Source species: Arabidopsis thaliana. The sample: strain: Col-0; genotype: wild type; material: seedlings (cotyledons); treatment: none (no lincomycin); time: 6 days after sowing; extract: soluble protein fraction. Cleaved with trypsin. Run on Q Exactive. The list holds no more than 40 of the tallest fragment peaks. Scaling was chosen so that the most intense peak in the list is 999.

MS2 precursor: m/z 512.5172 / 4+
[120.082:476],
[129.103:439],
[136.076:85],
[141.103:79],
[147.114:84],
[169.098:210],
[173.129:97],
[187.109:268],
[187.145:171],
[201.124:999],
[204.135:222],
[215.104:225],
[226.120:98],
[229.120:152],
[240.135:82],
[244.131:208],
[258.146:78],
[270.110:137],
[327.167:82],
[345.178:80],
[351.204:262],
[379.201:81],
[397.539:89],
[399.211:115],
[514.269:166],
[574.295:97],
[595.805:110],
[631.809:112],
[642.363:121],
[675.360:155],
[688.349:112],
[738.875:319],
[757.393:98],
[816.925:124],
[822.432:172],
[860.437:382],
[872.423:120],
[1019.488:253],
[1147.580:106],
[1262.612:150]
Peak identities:
147.11  y1 +K
204.14  y2 +G
351.20  y3 +F
514.27  y4 +Y
642.36  y5 +K
757.39  y6 +D
379.20  y6 2+
872.42  y7 +D
1019.49  y8 +F
1147.58  y9 +K
574.30  y9 2+
1262.61  y10 +D
631.81  y10 2+
688.35  y11 2+ +L
738.88  y12 2+ +T
816.93  y14 2+ +GV
860.44  y15 2+ +S
215.10  b2 +VD
129.10  y1-H2O
187.11  a2
173.13  IS-CO internal
201.12  IS internal
229.12  DI internal
240.14  ISG-H2O internal
244.13  DK internal
258.15  ISG internal
345.18  SGVT internal
120.08  immonium F
136.08  immonium Y
Best match: VDISGVTLDKFDDKYFGK
Estimated confidence: 0.99
Competing matches: n/a
Chemical formula: C94H143N21O30 | Explained intensity: 81% | Cleavages seen: 15 of 17 | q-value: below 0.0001